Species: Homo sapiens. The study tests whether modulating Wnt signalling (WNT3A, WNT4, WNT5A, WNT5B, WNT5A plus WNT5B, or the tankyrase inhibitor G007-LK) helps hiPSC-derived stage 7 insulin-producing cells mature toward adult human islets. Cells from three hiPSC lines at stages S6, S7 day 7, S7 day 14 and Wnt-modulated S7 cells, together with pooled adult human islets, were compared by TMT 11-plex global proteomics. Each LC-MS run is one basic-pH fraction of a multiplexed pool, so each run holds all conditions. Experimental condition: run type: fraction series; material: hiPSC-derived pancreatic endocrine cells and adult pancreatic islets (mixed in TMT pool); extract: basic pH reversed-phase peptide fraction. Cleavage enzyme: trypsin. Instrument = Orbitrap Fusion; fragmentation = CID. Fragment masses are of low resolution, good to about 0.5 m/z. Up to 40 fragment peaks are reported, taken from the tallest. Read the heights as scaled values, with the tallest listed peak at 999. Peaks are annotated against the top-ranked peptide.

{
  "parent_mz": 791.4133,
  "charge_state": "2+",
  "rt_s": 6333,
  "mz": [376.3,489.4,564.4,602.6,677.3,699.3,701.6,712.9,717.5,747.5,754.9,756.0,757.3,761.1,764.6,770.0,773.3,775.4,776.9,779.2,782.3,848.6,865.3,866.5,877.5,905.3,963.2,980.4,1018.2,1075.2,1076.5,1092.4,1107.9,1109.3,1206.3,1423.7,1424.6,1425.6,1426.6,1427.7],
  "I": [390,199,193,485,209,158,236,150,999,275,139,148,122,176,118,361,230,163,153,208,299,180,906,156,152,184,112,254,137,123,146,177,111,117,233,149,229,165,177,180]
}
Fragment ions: y1 +K[TMT6plex] = 376.3, y3 +GM = 564.4, y4 +L = 677.3, y6 +GM = 865.3, y7 +D = 980.4, y8 +E = 1109.3, b3 +[TMT6plex]-GWE = 602.6, b4 +D = 717.5, b6 +GM = 905.3, b7 +L = 1018.2, b8 +G = 1075.2, b9 +M = 1206.3, y8-17 = 1092.4, b4-18 = 699.3, prec-18(2+) = 782.3, y6 isotope = 866.5
Assignment: [TMT6plex]-GWEDGMLGMK[TMT6plex] - confident
Molecular formula: C64[13C]8H114N14[15N]2O19S2; Intensity explained: 54%; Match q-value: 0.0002; From protein: FK506-binding protein 15 (FKBP15, Q5T1M5); Location: 240-249; Taxon: Homo sapiens